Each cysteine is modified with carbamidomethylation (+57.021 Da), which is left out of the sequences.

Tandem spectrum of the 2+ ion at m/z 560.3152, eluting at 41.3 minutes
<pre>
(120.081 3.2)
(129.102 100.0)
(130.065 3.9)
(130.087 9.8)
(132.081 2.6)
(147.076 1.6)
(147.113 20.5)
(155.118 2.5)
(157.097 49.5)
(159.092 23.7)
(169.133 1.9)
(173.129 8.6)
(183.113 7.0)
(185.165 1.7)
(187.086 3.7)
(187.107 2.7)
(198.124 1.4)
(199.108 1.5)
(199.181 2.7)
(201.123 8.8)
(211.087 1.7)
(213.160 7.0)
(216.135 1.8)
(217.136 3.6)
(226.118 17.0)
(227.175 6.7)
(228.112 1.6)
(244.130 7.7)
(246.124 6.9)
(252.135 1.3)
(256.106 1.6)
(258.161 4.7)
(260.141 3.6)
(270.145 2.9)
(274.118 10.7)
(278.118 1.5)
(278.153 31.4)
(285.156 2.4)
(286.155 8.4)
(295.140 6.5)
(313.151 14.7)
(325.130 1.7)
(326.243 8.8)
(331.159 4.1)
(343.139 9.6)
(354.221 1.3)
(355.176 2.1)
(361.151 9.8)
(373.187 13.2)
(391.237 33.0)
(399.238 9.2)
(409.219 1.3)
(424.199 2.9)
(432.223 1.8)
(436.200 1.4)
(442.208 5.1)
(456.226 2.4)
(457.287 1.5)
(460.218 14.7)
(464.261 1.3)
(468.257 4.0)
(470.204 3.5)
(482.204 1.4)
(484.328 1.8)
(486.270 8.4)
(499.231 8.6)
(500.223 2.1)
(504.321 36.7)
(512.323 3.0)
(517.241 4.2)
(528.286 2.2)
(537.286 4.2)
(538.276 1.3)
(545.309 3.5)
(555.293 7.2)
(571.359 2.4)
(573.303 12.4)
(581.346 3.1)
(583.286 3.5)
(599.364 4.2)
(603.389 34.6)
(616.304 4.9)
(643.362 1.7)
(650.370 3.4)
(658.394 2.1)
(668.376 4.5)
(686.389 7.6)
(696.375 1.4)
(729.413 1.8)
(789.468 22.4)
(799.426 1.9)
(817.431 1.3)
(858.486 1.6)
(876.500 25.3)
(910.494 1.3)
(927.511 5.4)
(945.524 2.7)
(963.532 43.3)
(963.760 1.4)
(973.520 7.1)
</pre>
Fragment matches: 129.102 (a1), 157.097 (b1), 963.532 (y8), 504.321 (y4), 603.389 (y5), 391.237 (y3), 278.153 (y2), 876.500 (y7), 159.092 (W immonium), 789.468 (y6), 147.113 (y1), 226.118 (b2-H2O), 313.151 (b3-H2O), 460.218 (internal SSWV), 373.187 (internal SWV), 274.118 (internal SW), 130.087 (y1-NH3), 361.151 (internal SSW), 343.139 (internal SSW-H2O), 399.238 (internal WVL), 326.243 (internal VLL), 499.231 (b4-H2O), 286.155 (internal WV), 486.270 (internal SWVL), 244.130 (b2), 973.520 (b8), 213.160 (internal VL), 246.124 (internal SW-CO), 227.175 (internal LL), 616.304 (b5), 258.161 (internal WV-CO), 517.241 (b4), 331.159 (b3), 260.141 (y2-H2O), 512.323 (internal WVLL), 945.524 (y8-H2O), 199.181 (internal LL-CO), 355.176 (internal SWV-H2O), 216.135 (a2), 185.165 (internal VL-CO), 858.486 (y7-H2O), 256.106 (internal SW-H2O), 457.287 (internal VLLM)
ID: (carb)-LSSWVLLMK
P(correct): 0.90
Elemental formula: C52H86N12O13S | Theoretical neutral mass: 1118.6158 Da | Error: +0.0 ppm | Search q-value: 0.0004 | Organism: Homo sapiens | Measured neutral mass: 1118.616 Da | Residues whose order the peaks leave open: none

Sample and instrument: Sample: Homo sapiens. Sample details: material: cord blood serum; clinical group: HLA-conferred type 1 diabetes risk; time: birth. Protease: trypsin. The instrument was Q Exactive HF, and the fragmentation method was HCD.